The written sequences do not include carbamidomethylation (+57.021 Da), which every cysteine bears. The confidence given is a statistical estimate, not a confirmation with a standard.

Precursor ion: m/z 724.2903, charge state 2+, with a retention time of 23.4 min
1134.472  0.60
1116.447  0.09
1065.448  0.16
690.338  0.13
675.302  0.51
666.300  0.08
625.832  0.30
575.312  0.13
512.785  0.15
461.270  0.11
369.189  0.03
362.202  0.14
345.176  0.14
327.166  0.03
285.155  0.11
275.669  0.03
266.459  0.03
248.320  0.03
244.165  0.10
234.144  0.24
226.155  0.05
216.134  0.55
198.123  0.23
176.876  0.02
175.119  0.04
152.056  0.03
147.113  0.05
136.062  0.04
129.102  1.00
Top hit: SKS[Phospho]EDMDNVQSK
Match probability: 95%
Alternative assignments: n/a
Mass error: -2.6 ppm | Intensity explained: 80% | Backbone bonds with an ion: 8 of 11 | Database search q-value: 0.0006 | From protein: Activating transcription factor 7-interacting protein 1 (ATF7IP, Q6VMQ6) | Protein's organism: Homo sapiens | Observed mass: 1446.566 Da | Order not shown by the fragments: S1-K2, E4-M6
Interpreted peaks:
| m/z | ion |
|---|---|
| 129.102 | y1-18 |
| 147.113 | y1 |
| 198.123 | b2-18 |
| 216.134 | b2 |
| 234.144 | y2 |
| 285.155 | b3-98 |
| 345.176 | y3-17 |
| 362.202 | y3 |
| 461.270 | y4 |
| 575.312 | y5 |
| 675.302 | p-98(2+) |
| 690.338 | y6 |
| 1065.448 | y9 |
| 1134.472 | y10-98 |

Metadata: Organism: Homo sapiens. Proteomic and phosphoproteomic profiling of a panel of AML, esophageal and hepatocellular carcinoma cell lines, each grown in three independent cultures, to train a machine learning model that ranks anti-cancer drugs by efficacy. Runs are basal profiles without drug treatment. Experimental condition: material: cancer cell line. Proteolysis: trypsin. The mass spectrometer used for acquisition was Q Exactive Plus.